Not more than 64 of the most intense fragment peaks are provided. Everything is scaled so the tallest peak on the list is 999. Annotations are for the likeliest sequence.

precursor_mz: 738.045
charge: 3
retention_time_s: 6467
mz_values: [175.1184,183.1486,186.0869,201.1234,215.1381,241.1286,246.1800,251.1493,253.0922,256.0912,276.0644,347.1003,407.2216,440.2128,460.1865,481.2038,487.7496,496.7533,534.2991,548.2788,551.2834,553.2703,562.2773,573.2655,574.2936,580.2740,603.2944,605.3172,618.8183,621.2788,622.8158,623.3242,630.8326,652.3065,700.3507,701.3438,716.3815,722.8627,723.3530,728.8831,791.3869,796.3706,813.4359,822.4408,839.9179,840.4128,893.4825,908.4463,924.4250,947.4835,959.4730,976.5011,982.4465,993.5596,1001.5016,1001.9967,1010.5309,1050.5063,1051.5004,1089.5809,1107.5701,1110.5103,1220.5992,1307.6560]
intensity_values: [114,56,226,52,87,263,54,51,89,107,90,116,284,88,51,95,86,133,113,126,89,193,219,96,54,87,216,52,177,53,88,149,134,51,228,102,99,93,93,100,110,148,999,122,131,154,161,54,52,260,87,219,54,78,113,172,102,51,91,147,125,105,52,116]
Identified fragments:
m/z 175.12: y1
m/z 183.15: a2
m/z 201.12: internal LS
m/z 407.22: y7++
m/z 487.75: b9-H2O++
m/z 496.75: b9++
m/z 534.30: b5
m/z 553.27: b10-H2O++
m/z 562.28: b10++
m/z 603.29: y5
m/z 618.82: b11++
m/z 700.35: b12++
m/z 716.38: y6
m/z 722.86: y12++
m/z 791.39: y13++
m/z 813.44: y7
m/z 839.92: y14++
m/z 840.41: y14++ M+1
m/z 908.45: y15++
m/z 959.47: y8-NH3
m/z 976.50: y8
m/z 1001.50: y17++
m/z 1002.00: y17++ M+1
m/z 1089.58: y9
m/z 1307.66: y11
Sequence: LPSVHPHHSMLYPLSHGFR
Probability: 99%
Modified residues: none
Theoretical neutral mass: 2211.1160 Da
Matched intensity: 52%
Species: Homo sapiens
Precursor neutral mass: 2211.113 Da
Order not fixed by the main ion series: L1-P2, S3-V4, S15-F18

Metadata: The sample under study is from Homo sapiens. Sample conditions: strain: K562; treatment: none (nuclear proteome); extract: nuclear extract, FASP digest; method: label-free, SAX fractionation; fraction: SAX pH 8. Digestion: trypsin. Fragmentation | HCD.